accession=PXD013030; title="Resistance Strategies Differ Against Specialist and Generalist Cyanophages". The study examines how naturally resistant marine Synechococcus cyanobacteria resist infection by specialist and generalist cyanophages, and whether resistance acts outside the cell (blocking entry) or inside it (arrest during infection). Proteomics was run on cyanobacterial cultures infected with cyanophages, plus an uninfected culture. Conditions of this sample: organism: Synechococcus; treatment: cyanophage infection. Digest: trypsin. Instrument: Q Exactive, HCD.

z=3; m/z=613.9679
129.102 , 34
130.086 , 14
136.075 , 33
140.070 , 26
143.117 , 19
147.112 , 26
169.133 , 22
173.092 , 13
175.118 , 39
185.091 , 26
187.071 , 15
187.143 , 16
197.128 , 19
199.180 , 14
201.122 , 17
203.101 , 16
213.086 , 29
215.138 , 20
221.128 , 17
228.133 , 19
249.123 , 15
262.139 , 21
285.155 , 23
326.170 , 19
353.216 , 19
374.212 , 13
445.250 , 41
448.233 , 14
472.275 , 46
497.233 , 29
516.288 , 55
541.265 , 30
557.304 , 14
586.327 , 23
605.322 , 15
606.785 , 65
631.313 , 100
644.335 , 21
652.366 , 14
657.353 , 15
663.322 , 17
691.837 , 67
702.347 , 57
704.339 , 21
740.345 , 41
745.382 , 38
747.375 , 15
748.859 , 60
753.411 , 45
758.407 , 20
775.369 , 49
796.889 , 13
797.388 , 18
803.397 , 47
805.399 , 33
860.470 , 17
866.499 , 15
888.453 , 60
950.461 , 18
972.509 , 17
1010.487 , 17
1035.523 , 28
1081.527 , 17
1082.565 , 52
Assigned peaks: 129.10 = y1-H2O, 130.09 = y1-NH3, 147.11 = y1, 203.10 = a2, 213.09 = b2-H2O, 262.14 = y2, 285.16 = internal LNG, 326.17 = b3-H2O, 448.23 = y8 2+, 472.28 = y4, 497.23 = b5-H2O, 541.27 = y10 2+, 606.79 = y11 2+, 657.35 = y6, 663.32 = y12 2+, 691.84 = y13 2+, 740.35 = y14-NH3 2+, 748.86 = y14 2+, 758.41 = y7, 796.89 = y15-NH3 2+, 797.39 = y15-NH3 2+ M+1, 805.40 = y15 2+, 1010.49 = y9, 1081.53 = y10
Candidate peptides:
1. ETLNGLMADHTGQPLDK 0.99
PTMs: none
Elemental formula: C77H126N22O28S
Matched intensity: 38%
Precursor neutral mass: 1838.882 Da
Order not shown by the fragments: E1-T2, G12-Q13, P14-L15
Looks chimeric with: GDSYRPVIFTADAAQAR [z=3] - 175.12 = y1, 374.21 = y3, 445.25 = y4, 516.29 = y5, 631.31 = y6, 702.35 = y7, 775.37 = b7, 803.40 = y8, 888.45 = b8, 950.46 = y9, 1035.52 = b9